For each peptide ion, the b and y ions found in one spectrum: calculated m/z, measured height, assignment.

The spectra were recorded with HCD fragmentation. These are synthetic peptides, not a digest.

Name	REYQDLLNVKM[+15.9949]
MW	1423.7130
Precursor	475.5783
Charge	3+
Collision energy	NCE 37
n	Mass	Relative intensity	Ion
1	166.0532	7	y1
2	286.1510	11	b2
3	289.1401	3	b4(2+)
4	294.1482	33	y2
5	393.2166	9	y3
6	403.1956	3	b6(2+)
7	449.2143	22	b3
8	507.2596	16	y4
9	577.2729	12	b4
10	692.2998	100	b5
11	805.3839	13	b6
$$$$

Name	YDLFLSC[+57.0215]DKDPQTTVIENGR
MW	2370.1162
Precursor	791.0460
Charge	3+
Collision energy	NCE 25
n	Mass	Relative intensity	Ion
1	279.0975	32	b2
2	346.1833	10	y3
3	392.1816	43	b3
4	475.2259	29	y4
5	539.2500	23	b4
6	557.7962	36	y10(2+)
7	588.3100	89	y5
8	615.3097	4	y11(2+)
9	629.2764	8	b10(2+)
10	652.3341	24	b5
11	677.8029	3	b11(2+)
12	679.3572	6	y12(2+)
13	687.3784	39	y6
14	736.8706	7	y13(2+)
15	739.3661	4	b6
16	741.8321	12	b12(2+)
17	788.4261	40	y7
18	792.3560	11	b13(2+)
19	816.8859	27	y14(2+)
20	842.8798	4	b14(2+)
21	860.4020	100	y15(2+)
22	889.4738	42	y8
23	892.4140	7	b15(2+)
24	916.9440	64	y16(2+)
25	990.4782	39	y17(2+)
26	1047.0203	11	y18(2+)
27	1070.4988	2	b18(2+)
28	1104.5337	7	y19(2+)
29	1114.5851	14	y10
30	1257.5457	30	b10
31	1482.6570	5	b12
$$$$

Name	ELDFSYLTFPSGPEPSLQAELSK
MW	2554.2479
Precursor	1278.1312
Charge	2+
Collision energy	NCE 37
n	Mass	Relative intensity	Ion
1	147.1128	9	y1
2	234.1448	27	y2
3	243.1339	20	b2
4	347.2289	16	y3
5	358.1609	38	b3
6	476.2715	15	y4
7	505.2293	15	b4
8	547.3086	31	y5
9	592.2613	12	b5
10	675.3672	27	y6
11	720.3724	9	y14(2+)
12	755.3246	10	b6
13	788.4512	15	y7
14	844.4305	3	y16(2+)
15	868.4087	4	b7
16	969.4564	3	b8
17	972.5360	100	y9
18	1101.5786	3	y10
19	1198.6313	20	y11
20	1255.6528	28	y12
21	1342.6849	14	y13
22	1439.7377	82	y14
23	1586.8060	10	y15
24	1687.8538	7	y16
$$$$

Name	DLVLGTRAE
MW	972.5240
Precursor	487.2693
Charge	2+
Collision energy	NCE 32
n	Mass	Relative intensity	Ion
1	148.0604	4	y1
2	229.1183	63	b2
3	328.1867	18	b3
4	375.1987	2	y3
5	476.2463	6	y4
6	533.2678	77	y5
7	646.3519	100	y6
8	745.4203	32	y7
$$$$

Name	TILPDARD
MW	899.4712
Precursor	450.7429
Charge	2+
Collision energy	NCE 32
n	Mass	Relative intensity	Ion
1	215.1390	70	b2
2	287.1350	34	y5(2+)
3	290.1459	1	y2
4	328.2231	2	b3
5	343.6770	5	y6(2+)
6	361.1830	98	y3
7	476.2100	16	y4
8	573.2627	100	y5
9	686.3468	65	y6
10	799.4308	1	y7
$$$$

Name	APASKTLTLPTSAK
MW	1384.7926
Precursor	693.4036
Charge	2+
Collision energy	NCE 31
n	Mass	Relative intensity	Ion
1	147.1128	19	y1
2	169.0972	47	b2
3	218.1499	15	y2
4	240.1343	26	b3
5	305.1819	20	y3
6	327.1663	32	b4
7	359.2107	13	y7(2+)
8	406.2296	6	y4
9	415.7527	9	y8(2+)
10	455.2613	32	b5
11	466.2766	3	y9(2+)
12	503.2824	100	y5
13	530.3240	8	y10(2+)
14	541.3162	2	b11(2+)
15	556.3090	14	b6
16	573.8401	19	y11(2+)
17	584.8323	2	b12(2+)
18	609.3586	17	y12(2+)
19	616.3665	23	y6
20	657.8850	94	y13(2+)
21	669.3930	15	b7
22	717.4141	40	y7
23	770.4407	10	b8
24	830.4982	100	y8
25	883.5247	35	b9
26	931.5459	97	y9
27	1059.6409	24	y10
28	1081.6252	3	b11
29	1146.6729	36	y11
30	1168.6572	3	b12
31	1217.7100	29	y12
32	1239.6943	5	b13
33	1314.7627	3	y13
$$$$

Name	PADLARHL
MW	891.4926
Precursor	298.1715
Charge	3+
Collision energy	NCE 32
n	Mass	Relative intensity	Ion
1	132.1019	16	y1
2	169.0972	15	b2
3	248.6532	5	y4(2+)
4	269.1608	34	y2
5	284.1241	29	b3
6	305.1952	11	y5(2+)
7	312.6768	5	b6(2+)
8	362.7086	10	y6(2+)
9	397.2082	4	b4
10	398.2272	3	y7(2+)
11	425.2619	19	y3
12	496.2990	100	y4
13	609.3831	43	y5
14	624.3464	4	b6
15	724.4100	32	y6
$$$$

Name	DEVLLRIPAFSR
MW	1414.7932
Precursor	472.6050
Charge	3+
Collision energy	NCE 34
n	Mass	Relative intensity	Ion
1	175.1190	7	y1
2	245.0768	50	b2
3	262.1510	1	y2
4	289.1583	7	y5(2+)
5	344.1452	7	b3
6	363.7109	2	b6(2+)
7	409.2194	4	y3
8	423.7509	8	y7(2+)
9	457.2293	1	b4
10	480.2929	36	y8(2+)
11	536.8349	100	y9(2+)
12	577.3093	25	y5
13	586.3691	97	y10(2+)
14	650.8904	2	y11(2+)
15	690.3933	4	y6
16	726.4145	5	b6
17	839.4985	1	b7
$$$$

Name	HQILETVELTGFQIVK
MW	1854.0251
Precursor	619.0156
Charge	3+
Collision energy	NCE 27
n	Mass	Relative intensity	Ion
1	147.1128	22	y1
2	246.1812	12	y2
3	266.1248	8	b2
4	311.1714	2	b5(2+)
5	359.2653	8	y3
6	361.6952	11	b6(2+)
7	379.2088	9	b3
8	396.7343	12	y7(2+)
9	411.2294	16	b7(2+)
10	453.2764	5	y8(2+)
11	475.7507	23	b8(2+)
12	487.3239	9	y4
13	492.2929	13	b4
14	517.7977	1	y9(2+)
15	532.2928	9	b9(2+)
16	582.8166	21	b10(2+)
17	611.3273	1	b11(2+)
18	621.3355	28	b5
19	634.3923	20	y5
20	684.8615	2	b12(2+)
21	691.4138	100	y6
22	722.3832	49	b6
23	748.8908	2	b13(2+)
24	792.4614	95	y7
25	805.4329	7	b14(2+)
26	821.4516	34	b7
27	905.5455	38	y8
28	950.4942	77	b8
29	1034.5880	34	y9
30	1063.5782	10	b9
31	1133.6565	1	y10
32	1164.6259	1	b10
33	1221.6473	2	b11
34	1496.7744	1	b13
$$$$

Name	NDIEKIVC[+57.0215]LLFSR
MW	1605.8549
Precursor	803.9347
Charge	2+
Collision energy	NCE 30
n	Mass	Relative intensity	Ion
1	175.1190	10	y1
2	230.0771	46	b2
3	262.1510	6	y2
4	343.1612	42	b3
5	409.2194	16	y3
6	472.2038	17	b4
7	522.3035	7	y4
8	568.3364	32	y9(2+)
9	600.2988	7	b5
10	632.8577	15	y10(2+)
11	635.3875	9	y5
12	689.3998	28	y11(2+)
13	713.3828	31	b6
14	746.9133	14	y12(2+)
15	795.4182	89	y6
16	812.4512	11	b7
17	894.4866	100	y7
18	972.4819	7	b8
19	1007.5707	93	y8
20	1135.6656	47	y9
21	1264.7083	44	y10
$$$$

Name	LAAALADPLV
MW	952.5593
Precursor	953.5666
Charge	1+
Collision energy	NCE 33
n	Mass	Relative intensity	Ion
1	185.1284	33	b2
2	231.1703	9	y2
3	256.1656	81	b3
4	327.2027	100	b4
5	328.2231	52	y3
6	440.2867	27	b5
7	443.2500	12	y4
8	511.3239	8	b6
9	626.3508	9	b7
10	723.4036	2	b8
$$$$